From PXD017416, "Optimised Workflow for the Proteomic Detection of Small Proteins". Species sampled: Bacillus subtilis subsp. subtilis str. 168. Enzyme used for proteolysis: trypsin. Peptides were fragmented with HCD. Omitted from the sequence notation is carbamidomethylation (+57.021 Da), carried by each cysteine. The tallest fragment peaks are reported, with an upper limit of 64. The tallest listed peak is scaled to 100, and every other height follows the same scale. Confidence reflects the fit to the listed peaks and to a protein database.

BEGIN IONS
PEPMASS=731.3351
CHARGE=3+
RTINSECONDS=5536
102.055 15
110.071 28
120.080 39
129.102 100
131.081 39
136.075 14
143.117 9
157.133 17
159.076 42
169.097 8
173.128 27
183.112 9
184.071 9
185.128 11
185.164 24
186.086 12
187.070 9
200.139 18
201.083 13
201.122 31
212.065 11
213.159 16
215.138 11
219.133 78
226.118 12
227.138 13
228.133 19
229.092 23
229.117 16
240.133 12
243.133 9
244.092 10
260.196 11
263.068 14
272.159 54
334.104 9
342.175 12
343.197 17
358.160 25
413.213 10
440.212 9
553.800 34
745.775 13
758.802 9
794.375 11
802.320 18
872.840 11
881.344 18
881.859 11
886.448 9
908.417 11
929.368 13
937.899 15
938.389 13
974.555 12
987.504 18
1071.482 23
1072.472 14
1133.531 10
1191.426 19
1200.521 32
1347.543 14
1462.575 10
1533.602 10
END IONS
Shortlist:
1) SAIANAEHNYEM[+15.9949]DANNLVIS: 99%
Chemical formula: C91H142N26O35S | Backbone bonds with an ion: 13 of 19 | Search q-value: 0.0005 | From protein: Large ribosomal subunit protein uL22 (rplV, P42060) | Protein positions: 53-72 | Protein's organism: Bacillus subtilis | Cleavage: one end was not made by the enzyme
Peak assignments: 219.133 -> y2; 159.076 -> b2; 272.159 -> b3; 343.197 -> b4; 794.375 -> b8; 908.417 -> b9; 1071.482 -> b10; 1200.521 -> b11; 1347.543 -> b12; 1462.575 -> b13; 1533.602 -> b14; 881.344 -> b16(2+); 937.899 -> b17(2+); 201.122 -> y2-H2O; 440.212 -> b5-NH3; 758.802 -> b14-NH3(2+); 872.840 -> b16-NH3(2+); 131.081 -> a2; 334.104 -> int(M[+15.9949]DA); 342.175 -> int(NNL); 413.213 -> int(ANNL); 102.055 -> Imm-E; 110.071 -> Imm-H; 136.075 -> Imm-Y